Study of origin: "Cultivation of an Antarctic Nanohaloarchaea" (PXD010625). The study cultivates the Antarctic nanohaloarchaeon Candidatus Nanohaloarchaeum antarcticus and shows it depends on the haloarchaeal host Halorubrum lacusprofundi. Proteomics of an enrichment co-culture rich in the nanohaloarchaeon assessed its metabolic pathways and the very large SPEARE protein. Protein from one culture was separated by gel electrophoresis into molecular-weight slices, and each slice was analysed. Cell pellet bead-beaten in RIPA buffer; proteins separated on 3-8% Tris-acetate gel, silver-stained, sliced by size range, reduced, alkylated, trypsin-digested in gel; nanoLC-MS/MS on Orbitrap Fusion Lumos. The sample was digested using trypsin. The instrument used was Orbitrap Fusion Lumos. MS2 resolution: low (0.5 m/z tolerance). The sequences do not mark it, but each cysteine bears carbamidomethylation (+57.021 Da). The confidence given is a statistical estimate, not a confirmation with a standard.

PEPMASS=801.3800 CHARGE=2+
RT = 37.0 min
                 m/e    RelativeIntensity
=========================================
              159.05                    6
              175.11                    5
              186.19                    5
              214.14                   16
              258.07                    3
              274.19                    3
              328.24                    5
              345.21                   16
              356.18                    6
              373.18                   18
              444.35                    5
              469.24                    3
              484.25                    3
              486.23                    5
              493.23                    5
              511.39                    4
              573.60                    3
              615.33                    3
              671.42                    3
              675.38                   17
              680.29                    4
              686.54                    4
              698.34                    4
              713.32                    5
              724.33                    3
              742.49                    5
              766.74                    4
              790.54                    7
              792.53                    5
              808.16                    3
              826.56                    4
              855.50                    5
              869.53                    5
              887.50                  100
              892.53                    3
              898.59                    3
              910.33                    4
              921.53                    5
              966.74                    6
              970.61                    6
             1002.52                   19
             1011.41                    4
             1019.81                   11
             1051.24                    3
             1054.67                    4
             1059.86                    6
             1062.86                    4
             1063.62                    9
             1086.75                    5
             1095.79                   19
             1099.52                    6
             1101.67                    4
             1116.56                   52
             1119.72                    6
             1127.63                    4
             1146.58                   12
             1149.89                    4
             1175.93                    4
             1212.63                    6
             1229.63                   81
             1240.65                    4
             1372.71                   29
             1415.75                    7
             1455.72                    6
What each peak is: 175.11 (y1) | 274.19 (y2) | 675.38 (y5) | 790.54 (y6) | 887.50 (y7) | 444.35 (y7 2+) | 1002.52 (y8) | 1116.56 (y9) | 1229.63 (y10) | 615.33 (y10 2+) | 1415.75 (y11) | 373.18 (b2) | 486.23 (b3) | 869.53 (y7-H2O) | 1099.52 (y9-NH3) | 1212.63 (y10-NH3) | 698.34 (b5-NH3) | 910.33 (b7-NH3) | 345.21 (a2) | 792.53 (parent-H2O 2+)
Peptide call: WWLNDPDCQLVR
Posterior probability: 99%
Next best: n/a
Elemental formula: C72H104N20O20S
Precursor error: -0.1 ppm
Explained intensity: 58%
Bonds covered: 9 of 11
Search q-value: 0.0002
Neutral mass: 1600.745 Da
Residues the ladder does not order: C8-L10